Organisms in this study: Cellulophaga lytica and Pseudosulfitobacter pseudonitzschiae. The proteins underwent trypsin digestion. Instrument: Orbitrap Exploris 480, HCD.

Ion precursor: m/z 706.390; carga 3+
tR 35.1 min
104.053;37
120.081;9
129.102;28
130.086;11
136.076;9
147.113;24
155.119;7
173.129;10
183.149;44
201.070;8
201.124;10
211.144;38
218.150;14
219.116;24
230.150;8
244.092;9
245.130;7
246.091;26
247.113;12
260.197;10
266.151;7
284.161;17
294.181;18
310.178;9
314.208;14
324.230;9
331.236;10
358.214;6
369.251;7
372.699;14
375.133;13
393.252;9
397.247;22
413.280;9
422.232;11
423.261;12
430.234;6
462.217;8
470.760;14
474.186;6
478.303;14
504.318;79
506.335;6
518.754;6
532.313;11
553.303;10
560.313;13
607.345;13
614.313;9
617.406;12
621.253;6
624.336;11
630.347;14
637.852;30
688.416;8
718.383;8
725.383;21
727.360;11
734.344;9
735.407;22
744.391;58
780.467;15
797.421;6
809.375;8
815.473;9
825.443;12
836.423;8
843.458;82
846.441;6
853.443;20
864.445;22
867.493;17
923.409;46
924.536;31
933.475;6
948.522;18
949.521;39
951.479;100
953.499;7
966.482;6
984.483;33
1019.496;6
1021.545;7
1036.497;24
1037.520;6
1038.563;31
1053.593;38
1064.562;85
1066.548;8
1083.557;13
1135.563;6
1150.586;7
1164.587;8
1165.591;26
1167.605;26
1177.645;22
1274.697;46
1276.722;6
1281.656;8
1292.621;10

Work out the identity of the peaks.
147.113 is y1; 218.150 is y2; 331.236 is y3; 478.303 is y4; 607.345 is y5; 735.407 is y6; 864.445 is y7; 951.479 is y8; 1064.562 is y9; 1177.645 is y10; 1274.697 is y11; 637.852 is y11(2+); 230.150 is b2; 430.234 is b4; 630.347 is b6; 744.391 is b7; 372.699 is b7(2+); 843.458 is b8; 422.232 is b8(2+); 470.760 is b9(2+); 1053.593 is b10; 129.102 is y1-H2O; 130.086 is y1-NH3; 201.124 is y2-NH3; 314.208 is y3-NH3; 718.383 is y6-NH3; 846.441 is y7-H2O; 933.475 is y8-H2O; 284.161 is b3-NH3; 727.360 is b7-NH3; 825.443 is b8-H2O; 183.149 is int(PI-CO); 211.144 is int(PI); 324.230 is int(PII); 474.186 is int(SEQE); 120.081 is F immonium

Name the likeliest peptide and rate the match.
TKAESLNVPIISEQEFLAK [confident]
Probably co-isolated: ATTKEDYNIVMQTATSAFK (3+, m/z 707.02): 294.181 is y2; 553.303 is y5; 624.336 is y6; 725.383 is y7; 853.443 is y8; 923.409 is b8; 984.483 is y9; 1036.497 is b9; 1083.557 is y10; 1135.563 is b10